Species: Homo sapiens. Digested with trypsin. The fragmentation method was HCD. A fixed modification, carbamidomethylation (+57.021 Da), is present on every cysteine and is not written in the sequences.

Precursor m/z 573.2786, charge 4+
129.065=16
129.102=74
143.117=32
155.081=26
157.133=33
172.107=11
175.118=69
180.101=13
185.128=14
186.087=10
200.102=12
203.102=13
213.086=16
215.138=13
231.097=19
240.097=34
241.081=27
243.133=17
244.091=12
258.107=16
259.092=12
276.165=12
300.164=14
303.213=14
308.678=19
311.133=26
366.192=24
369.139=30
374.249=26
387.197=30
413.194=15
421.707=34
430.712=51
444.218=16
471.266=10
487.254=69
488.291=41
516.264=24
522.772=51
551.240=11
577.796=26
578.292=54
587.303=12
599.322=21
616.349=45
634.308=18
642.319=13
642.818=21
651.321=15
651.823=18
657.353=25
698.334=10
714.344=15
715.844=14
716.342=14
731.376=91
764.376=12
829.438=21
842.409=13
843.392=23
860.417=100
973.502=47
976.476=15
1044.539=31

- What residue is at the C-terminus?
  That is arginine (R).

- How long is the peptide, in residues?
  Peptide length = 19 residues.

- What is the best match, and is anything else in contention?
  [+43.0058]-KKEENSTEEQALEDQNAKR (0.99)

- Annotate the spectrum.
  175.12 y(1)
303.21 y(2)
374.25 y(3)
488.29 y(4)
616.35 y(5)
308.68 y(5)(2+)
731.38 y(6)
366.19 y(6)(2+)
973.50 y(8)
487.25 y(8)(2+)
1044.54 y(9)
522.77 y(9)(2+)
651.32 y(11)(2+)
172.11 b(1)
430.71 b(7)(2+)
715.84 b(12)(2+)
471.27 y(4)-17
599.32 y(5)-17
300.16 y(5)-17(2+)
714.34 y(6)-17
577.80 y(10)-18(2+)
578.29 y(10)-17(2+)
642.32 y(11)-18(2+)
421.71 b(7)-18(2+)
551.24 b(9)-17(2+)
157.13 internal-AL-28
185.13 internal-AL
186.09 internal-NA
200.10 internal-QA
203.10 internal-TE-28
213.09 internal-TE-18
215.14 internal-LE-28
231.10 internal-TE
240.10 internal-EQ-18
241.08 internal-EE-18
243.13 internal-LE
244.09 internal-EN
258.11 internal-EQ
259.09 internal-EE
651.82 y(11)(2+) M+1
716.34 b(12)(2+) M+1

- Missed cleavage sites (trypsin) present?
  The enzyme failed to cut after K1, K2 and K18, giving a count of 3.

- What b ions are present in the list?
  b1, b7 and b12.

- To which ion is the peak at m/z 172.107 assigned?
  Peak m/z 172.107 -> b(1): the first residue (K), charge 1+.

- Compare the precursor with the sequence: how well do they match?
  +0.9 ppm, based on a calculated m/z of 573.2781.